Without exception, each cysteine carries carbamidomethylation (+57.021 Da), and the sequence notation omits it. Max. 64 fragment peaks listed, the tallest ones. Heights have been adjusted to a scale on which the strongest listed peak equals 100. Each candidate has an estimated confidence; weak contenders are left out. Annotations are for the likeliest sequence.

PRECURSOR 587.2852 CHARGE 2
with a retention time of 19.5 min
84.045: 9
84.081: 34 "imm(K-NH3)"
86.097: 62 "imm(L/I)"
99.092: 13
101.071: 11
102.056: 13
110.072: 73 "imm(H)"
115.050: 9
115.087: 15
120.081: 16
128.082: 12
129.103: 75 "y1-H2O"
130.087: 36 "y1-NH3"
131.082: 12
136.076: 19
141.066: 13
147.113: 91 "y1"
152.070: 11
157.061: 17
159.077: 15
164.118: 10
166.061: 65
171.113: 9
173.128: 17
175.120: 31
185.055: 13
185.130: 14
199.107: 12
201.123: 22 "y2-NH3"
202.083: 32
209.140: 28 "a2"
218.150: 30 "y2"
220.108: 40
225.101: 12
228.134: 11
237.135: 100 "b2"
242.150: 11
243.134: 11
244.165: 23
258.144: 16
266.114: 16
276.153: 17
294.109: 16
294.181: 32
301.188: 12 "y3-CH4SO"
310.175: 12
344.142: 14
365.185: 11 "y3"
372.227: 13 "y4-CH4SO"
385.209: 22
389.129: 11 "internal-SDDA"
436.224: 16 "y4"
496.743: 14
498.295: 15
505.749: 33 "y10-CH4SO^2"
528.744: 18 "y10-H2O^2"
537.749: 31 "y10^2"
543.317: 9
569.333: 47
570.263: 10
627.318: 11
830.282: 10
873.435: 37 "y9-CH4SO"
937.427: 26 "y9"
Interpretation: VHSDDAIAM(ox)AK
Est. probability: 99%
Chemical formula: C48H80N14O18S
Share of listed intensity explained: 50%
Bonds covered: 6 of 10
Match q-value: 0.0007
Organism: Caenorhabditis elegans
Stretches of unproven order: S3-I7

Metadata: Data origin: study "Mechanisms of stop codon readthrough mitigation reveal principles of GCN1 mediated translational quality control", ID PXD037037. Organisms in this study: Caenorhabditis elegans and Homo sapiens. Protein digestion was performed with trypsin. Precursors were fragmented using HCD; instrument: Q Exactive HF.